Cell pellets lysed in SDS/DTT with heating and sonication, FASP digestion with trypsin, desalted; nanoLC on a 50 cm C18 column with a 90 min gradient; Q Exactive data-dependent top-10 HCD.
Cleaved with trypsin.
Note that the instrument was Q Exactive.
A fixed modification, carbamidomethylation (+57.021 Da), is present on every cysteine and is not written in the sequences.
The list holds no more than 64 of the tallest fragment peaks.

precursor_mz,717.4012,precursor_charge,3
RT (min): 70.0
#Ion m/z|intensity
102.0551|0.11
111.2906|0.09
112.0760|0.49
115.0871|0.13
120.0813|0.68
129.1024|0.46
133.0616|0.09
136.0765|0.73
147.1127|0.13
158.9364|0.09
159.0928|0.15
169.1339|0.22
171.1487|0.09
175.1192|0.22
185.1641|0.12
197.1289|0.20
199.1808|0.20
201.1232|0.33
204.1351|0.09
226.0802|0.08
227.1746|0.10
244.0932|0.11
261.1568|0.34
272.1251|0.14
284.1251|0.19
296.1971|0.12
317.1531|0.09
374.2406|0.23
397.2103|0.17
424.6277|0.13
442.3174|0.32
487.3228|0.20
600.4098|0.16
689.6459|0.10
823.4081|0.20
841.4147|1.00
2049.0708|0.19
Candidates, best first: {"ENVVRENPVEGDLVLLLGGK": "90%"}
Modified residues: none
Error: +3.5 ppm
Intensity explained: 37%
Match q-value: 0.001
Measured neutral mass: 2149.182 Da
Explained peaks: 102.0551 -> a1, 129.1024 -> y1-H2O, 147.1127 -> y1, 204.1351 -> y2, 226.0802 -> b2-H2O, 244.0932 -> b2, 261.1568 -> y3, 374.2406 -> y4, 487.3228 -> y5, 600.4098 -> y6, 823.4081 -> b7-H2O, 841.4147 -> b7